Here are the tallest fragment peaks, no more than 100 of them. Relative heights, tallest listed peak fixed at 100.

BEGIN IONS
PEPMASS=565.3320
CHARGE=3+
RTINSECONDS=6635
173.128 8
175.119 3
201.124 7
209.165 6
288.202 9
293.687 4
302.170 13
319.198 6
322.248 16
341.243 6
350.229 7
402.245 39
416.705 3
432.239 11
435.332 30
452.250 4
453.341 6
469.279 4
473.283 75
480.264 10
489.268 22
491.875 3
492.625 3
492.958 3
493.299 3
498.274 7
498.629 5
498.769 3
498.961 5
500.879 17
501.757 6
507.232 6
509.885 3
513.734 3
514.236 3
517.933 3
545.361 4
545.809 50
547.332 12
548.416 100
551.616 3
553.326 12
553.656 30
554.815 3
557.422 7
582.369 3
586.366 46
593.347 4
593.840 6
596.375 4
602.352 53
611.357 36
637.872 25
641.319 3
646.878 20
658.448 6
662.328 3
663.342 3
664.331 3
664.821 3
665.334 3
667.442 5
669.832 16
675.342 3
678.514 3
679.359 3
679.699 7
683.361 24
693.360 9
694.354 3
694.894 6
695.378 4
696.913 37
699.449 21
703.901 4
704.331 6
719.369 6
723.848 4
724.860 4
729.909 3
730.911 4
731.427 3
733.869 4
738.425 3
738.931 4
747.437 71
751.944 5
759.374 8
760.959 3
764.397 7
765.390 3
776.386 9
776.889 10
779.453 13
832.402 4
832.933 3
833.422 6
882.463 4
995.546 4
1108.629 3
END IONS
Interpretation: SLTPPEIGSLILANLR
Probability correct: 0.99
Competing matches: n/a
Formula: C76H132N20O23 | Monoisotopic mass: 1692.9774 Da | Mass error: -1.9 ppm | Backbone bonds with an ion: 9 of 15 | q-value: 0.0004 | Precursor neutral mass: 1692.974 Da
Assignments: 173.128 is a2 | 175.119 is y1 | 201.124 is b2 | 288.202 is y2 | 293.687 is y5(2+) | 302.170 is b3 | 350.229 is y6(2+) | 402.245 is y3 | 473.283 is y4 | 498.629 is y14(3+) | 498.961 is y14(3+) isotope | 586.366 is y5 | 696.913 is y13(2+) | 699.449 is y6 | 738.425 is y14-H2O(2+) | 738.931 is y14-H2O(2+) isotope | 747.437 is y14(2+) | 882.463 is b9 | 995.546 is b10 | 1108.629 is b11

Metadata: The sample: organism: acid mine drainage microbial community; material: biofilm; time: time point 0; setting: laboratory bioreactor, 40 °C, aerobic. The peptides come from proteins digested with trypsin. Fragmentation by CID; spectra measured on LTQ Orbitrap Velos.